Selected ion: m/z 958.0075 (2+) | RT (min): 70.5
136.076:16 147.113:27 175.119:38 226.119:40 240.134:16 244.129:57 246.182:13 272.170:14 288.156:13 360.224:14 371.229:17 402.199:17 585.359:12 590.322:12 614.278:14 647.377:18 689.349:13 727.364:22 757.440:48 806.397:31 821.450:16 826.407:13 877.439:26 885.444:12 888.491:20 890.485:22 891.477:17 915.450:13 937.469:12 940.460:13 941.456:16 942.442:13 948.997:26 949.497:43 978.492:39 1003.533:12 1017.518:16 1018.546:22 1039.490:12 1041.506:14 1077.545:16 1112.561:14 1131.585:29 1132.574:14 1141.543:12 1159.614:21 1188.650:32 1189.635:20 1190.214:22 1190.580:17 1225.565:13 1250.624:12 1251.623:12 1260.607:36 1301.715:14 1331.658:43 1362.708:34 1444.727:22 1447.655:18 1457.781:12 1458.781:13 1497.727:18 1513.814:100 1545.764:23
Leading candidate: ASDKPDLGLEELSSLNVK (99%)
Modified residues: none; Backbone bonds with an ion: 9 of 17; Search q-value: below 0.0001; Residues whose order the peaks leave open: A1-D3, P5-D6, G8-L9, E10-L12, S13-L15
Peak annotations: [(147.113, "y1"), (246.182, "y2"), (360.224, "y3"), (647.377, "y6"), (1018.546, "y9"), (1188.650, "y11"), (1513.814, "y14"), (821.450, "y15++"), (402.199, "b4"), (614.278, "b6"), (727.364, "b7"), (1250.624, "b12-H2O"), (1251.623, "b12-NH3"), (826.407, "b16-H2O++"), (948.997, "prec-H2O++"), (949.497, "prec-NH3++"), (288.156, "LSS internal")]

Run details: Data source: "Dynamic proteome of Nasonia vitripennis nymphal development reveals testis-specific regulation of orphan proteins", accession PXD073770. Derived from Nasonia vitripennis. Peptides were generated by digestion with trypsin. The measurements were made on Q Exactive HF.